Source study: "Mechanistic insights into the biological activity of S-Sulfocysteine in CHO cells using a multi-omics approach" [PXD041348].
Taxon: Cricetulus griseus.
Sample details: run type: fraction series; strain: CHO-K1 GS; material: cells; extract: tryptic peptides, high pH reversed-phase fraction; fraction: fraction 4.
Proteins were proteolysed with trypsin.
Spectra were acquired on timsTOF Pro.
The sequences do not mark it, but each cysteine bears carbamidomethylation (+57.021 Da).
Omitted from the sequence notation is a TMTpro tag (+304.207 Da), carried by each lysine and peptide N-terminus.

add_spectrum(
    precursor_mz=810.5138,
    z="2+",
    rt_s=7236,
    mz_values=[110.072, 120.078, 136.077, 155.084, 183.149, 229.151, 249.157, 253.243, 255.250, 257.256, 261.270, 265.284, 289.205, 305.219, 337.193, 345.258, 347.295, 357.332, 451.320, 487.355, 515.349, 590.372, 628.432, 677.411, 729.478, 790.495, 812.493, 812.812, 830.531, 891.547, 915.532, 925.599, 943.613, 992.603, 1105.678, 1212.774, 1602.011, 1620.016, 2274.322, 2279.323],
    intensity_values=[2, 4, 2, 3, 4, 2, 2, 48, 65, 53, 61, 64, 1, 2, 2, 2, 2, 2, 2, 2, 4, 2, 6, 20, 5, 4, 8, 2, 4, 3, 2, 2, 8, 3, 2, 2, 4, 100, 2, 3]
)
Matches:
1) PLLTTLPEK [fairly high]
Mods: only the fixed ones | Share of listed intensity explained: 32% | Stretches of unproven order: P1-L2, P7-E8
Assignments:
  451.32 y1
  487.36 a2
  515.35 b2
  628.43 b3
  677.41 y3
  729.48 b4
  790.50 y4
  830.53 b5
  891.55 y5
  925.60 b6-H2O
  943.61 b6
  992.60 y6
  1105.68 y7
  1620.02 p